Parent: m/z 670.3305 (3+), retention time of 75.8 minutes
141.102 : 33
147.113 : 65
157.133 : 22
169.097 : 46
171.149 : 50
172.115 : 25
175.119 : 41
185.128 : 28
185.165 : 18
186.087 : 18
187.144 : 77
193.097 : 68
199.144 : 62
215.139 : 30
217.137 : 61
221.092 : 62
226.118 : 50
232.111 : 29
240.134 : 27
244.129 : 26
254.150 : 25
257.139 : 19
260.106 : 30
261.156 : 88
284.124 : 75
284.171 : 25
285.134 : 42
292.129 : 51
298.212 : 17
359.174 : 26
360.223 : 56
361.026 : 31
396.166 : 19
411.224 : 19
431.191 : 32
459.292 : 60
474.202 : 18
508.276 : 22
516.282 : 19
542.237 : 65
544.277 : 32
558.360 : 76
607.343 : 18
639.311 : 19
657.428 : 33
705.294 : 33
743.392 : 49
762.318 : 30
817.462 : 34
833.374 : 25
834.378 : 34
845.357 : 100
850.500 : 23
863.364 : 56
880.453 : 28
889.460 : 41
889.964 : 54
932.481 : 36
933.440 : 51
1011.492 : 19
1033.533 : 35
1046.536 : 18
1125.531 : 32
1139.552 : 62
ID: HFEQYGTLTDC[+57.0215]VVVVNK (confident)
PTMs: carbamidomethylation on C11 | Molecular formula: C89H137N23O28S | Theoretical neutral mass: 2007.9724 Da | Mass error: -1.4 ppm | Explained intensity: 37% | Source protein: RRM domain-containing protein (A0A8C4DCM2) | Protein's organism: Dicentrarchus labrax | Observed mass: 2007.970 Da | Order not shown by the fragments: H1-F2, E3-Q4
Peak identities: 147.113 y1 +K; 261.156 y2 +N; 360.223 y3 +V; 459.292 y4 +V; 558.360 y5 +V; 657.428 y6 +V; 817.462 y7 +C[+57.0215]; 932.481 y8 +D; 1033.533 y9 +T; 285.134 b2 +HF; 542.237 b4 +EQ; 705.294 b5 +Y; 762.318 b6 +G; 863.364 b7 +T; 244.129 y2-NH3; 396.166 b3-H2O; 845.357 b7-H2O; 257.139 a2; 298.212 internal-VVV; 359.174 internal-C[+57.0215]VV; 474.202 internal-DC[+57.0215]VV
Further peaks fit a co-eluting peptide: VVGAMQLYSVDR, charge 2, m/z 669.35; its peaks: 175.119 y1; 199.144 b2; 639.311 y5; 880.453 y7; 1011.492 y8; 1139.552 y10

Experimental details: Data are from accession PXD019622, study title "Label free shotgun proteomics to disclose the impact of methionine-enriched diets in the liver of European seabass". Source species: Dicentrarchus labrax. Experimental condition: material: liver; time: 85 days of feeding. Digestion enzyme: trypsin. Instrument: Q Exactive.